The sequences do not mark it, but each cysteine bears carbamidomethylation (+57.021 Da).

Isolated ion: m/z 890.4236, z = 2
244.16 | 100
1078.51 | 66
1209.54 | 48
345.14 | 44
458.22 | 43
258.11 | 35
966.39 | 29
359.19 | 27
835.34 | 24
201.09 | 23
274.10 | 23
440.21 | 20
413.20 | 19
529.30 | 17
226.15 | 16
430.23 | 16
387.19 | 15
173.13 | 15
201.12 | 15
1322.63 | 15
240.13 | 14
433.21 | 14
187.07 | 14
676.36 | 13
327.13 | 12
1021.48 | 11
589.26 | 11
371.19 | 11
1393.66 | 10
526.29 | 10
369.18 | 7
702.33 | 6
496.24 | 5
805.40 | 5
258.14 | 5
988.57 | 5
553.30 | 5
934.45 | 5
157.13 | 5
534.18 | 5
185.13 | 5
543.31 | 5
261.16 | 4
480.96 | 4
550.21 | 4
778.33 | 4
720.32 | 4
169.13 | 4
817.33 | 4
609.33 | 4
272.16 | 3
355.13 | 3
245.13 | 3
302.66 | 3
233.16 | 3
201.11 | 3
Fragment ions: 244.16: y2 +PK | 359.19: y3 +D | 529.30: y5 +GI | 676.36: y6 +F | 805.40: y7 +E | 934.45: y8 +E | 1021.48: y9 +S | 1078.51: y10 +G | 1209.54: y11 +M | 1322.63: y12 +L | 1393.66: y13 +A | 201.12: b2 +LS | 258.14: b3 +G | 387.19: b4 +E | 458.22: b5 +A | 226.15: y2-H2O | 240.13: b3-H2O | 369.18: b4-H2O | 440.21: b5-H2O | 553.30: b6-H2O | 173.13: a2 | 430.23: a5 | 157.13: internal-AL-CO | 185.13: internal-AL | 187.07: internal-GE | 201.09: internal-EA | 245.13: internal-LM | 258.11: internal-GEA | 274.10: internal-SGE | 345.14: internal-SGEA | 371.19: internal-GEAL | 433.21: internal-FGID
Candidate peptides: {"LSGEALMGSEEFGIDPK": 0.99}
Modifications: none
Elemental formula: C77H122N18O28S
Monoisotopic mass: 1778.8397 Da
Precursor error: -3.9 ppm
Share of listed intensity explained: 79%
Bonds covered: 13 of 16
Protein match: Uridylate kinase (pyrH, O82852)
Protein positions: 19-35

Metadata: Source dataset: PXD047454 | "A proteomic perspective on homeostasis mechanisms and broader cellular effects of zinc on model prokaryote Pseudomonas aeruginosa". Biological source: Pseudomonas aeruginosa PAO1. Experimental condition: material: cells; medium: M9 minimal medium; time: 16 h (mid-log phase). Protease: trypsin. What were the spectra measured on? Q Exactive.